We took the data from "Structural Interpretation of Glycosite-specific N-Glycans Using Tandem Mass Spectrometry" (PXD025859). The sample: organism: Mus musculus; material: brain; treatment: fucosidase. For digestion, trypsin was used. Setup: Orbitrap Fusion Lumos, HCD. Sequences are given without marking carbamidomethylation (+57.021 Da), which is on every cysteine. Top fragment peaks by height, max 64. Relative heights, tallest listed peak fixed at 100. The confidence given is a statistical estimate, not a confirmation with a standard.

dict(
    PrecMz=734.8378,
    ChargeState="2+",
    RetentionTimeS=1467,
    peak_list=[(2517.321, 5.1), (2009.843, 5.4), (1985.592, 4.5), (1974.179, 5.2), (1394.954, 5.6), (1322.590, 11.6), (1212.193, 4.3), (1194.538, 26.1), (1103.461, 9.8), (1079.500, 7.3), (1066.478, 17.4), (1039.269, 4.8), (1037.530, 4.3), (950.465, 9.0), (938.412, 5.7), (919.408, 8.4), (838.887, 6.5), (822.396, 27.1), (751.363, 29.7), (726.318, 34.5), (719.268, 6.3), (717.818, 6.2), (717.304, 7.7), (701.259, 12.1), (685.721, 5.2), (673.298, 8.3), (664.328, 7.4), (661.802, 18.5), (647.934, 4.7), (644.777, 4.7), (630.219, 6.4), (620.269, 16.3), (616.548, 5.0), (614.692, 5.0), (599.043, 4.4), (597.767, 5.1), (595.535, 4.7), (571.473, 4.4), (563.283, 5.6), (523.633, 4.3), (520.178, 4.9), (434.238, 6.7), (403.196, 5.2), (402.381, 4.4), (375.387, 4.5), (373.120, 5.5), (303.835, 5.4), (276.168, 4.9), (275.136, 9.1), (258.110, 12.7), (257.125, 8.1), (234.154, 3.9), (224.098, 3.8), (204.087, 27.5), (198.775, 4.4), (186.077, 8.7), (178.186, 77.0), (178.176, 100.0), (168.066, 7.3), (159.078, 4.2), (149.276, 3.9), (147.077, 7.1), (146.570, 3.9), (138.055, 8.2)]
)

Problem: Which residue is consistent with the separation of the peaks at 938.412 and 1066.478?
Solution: The peaks are 128.066 apart, matching glutamine (Q) with residue mass 128.059.

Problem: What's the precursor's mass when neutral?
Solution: 1467.661 Da. Working: subtract the proton mass 1.00728 from the m/z, then multiply by 2.

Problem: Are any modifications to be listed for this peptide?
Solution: None.

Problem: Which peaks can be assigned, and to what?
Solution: 147.08 y1, 257.13 y2-H2O, 258.11 y2-NH3, 275.14 y2, 403.20 y3, 597.77 b10 2+, 661.80 b11 2+, 673.30 b6, 726.32 p-NH3 2+, 938.41 b8, 1066.48 b9, 1194.54 b10, 1322.59 b11

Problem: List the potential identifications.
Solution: AACEQLHQQQQQ [firm, 99%]